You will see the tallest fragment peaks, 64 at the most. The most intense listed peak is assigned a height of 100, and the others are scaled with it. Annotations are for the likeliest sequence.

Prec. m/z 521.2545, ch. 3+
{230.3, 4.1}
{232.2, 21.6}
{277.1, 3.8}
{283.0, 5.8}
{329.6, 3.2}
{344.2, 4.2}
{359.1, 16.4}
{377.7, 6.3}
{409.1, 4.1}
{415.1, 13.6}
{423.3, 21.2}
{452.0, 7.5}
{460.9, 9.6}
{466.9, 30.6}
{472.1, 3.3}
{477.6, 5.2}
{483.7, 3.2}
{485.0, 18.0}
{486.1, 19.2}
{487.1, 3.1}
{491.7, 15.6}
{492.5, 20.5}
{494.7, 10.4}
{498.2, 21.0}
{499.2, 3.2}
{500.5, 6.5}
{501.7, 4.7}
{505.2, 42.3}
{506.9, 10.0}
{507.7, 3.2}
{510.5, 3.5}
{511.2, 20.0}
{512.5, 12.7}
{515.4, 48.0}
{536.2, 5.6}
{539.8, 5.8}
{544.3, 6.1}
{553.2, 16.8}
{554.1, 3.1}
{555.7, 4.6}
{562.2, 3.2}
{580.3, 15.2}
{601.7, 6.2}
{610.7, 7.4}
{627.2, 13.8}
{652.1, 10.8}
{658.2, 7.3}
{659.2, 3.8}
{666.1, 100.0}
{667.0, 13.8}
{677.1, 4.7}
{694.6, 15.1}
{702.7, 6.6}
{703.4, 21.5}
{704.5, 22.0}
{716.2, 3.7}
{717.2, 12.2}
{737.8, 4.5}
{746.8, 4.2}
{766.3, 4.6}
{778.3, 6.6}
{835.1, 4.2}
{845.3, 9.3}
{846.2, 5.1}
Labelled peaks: 359.1 y_5^2 or b_3^2, 423.3 b_4^2, 452.0 y_3, 491.7 b_5^2, 505.2 y_7^2, 515.4 precursor-H2O^3, 553.2 b_2, 554.1 b_2 M+1, 555.7 b_6^2, 580.3 y_4, 716.2 b_3, 717.2 y_5, 845.3 b_4
Shortlist: {"[TMT6plex]-WHYEHQNRY": "probable"}
Calculated monoisotopic mass: 1560.7425 Da | Precursor mass error: -0.5 ppm | Protein match: Neurobeachin (Nbea, Q9EPN1) | Location: 2928-2936 | Organism: Mus musculus | Observed mass: 1560.742 Da

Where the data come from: The origin of the sample is Mus musculus. Proteins were subjected to digestion with trypsin. Fragmented by CID. MS2 resolution: low (0.5 m/z tolerance).